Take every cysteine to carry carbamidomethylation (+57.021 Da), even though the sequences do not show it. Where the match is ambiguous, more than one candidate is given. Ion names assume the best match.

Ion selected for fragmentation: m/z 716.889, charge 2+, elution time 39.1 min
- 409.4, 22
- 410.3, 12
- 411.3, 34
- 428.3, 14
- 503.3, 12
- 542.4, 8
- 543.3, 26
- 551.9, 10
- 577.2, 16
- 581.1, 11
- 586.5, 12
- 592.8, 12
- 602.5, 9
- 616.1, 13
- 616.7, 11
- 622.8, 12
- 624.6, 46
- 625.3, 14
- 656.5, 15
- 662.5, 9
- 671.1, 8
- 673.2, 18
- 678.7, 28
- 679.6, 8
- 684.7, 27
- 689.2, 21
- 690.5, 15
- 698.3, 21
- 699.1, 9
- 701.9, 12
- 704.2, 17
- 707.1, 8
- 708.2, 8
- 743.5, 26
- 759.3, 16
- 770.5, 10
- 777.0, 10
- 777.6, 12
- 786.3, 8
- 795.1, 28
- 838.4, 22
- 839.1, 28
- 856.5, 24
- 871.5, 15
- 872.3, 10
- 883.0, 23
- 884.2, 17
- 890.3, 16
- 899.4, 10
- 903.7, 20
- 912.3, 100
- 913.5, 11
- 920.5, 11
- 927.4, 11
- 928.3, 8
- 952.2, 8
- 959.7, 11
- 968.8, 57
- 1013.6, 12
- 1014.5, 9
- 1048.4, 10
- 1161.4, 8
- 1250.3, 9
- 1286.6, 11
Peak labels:
* 428.3 = y4+
* 543.3 = y5+
* 656.5 = y6+
* 743.5 = y7+
* 856.5 = y8+
* 586.5 = y11++
* 577.2 = b5+
* 890.3 = b8+
* 1286.6 = b12+
* 411.3 = y4-NH3+
* 673.2 = b6-NH3+
* 759.3 = b7-H2O+
Peptide matches:
1. NFSEVISIDPIAK | 0.99
Share of listed intensity explained: 21% | Backbone bonds with an ion: 7 of 12 | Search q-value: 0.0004 | Stretches of unproven order: N1-F2, S3-V5, P10-A12

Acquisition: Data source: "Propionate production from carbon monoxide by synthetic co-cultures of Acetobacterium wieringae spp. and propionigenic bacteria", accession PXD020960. The study covers Acetobacterium wieringae and Anaerotignum neopropionicum DSM 3847. Sample conditions: strain: Acetobacterium wieringae strain JM + Anaerotignum neopropionicum DSM 3847; material: cell pellet; treatment: carbon monoxide with 20 mM acetate; medium: basal medium with 1 mM formate, 0.1 g/L yeast extract, 20 mM acetate, CO/N2/CO2 (50:30:20) headspace; time: day 15; extract: SDS lysate, in-gel trypsin digest; fraction: gel slice 1. The digestion used trypsin. Precursors were fragmented using CID; instrument: LTQ Orbitrap. Fragment tolerance: 0.5 m/z.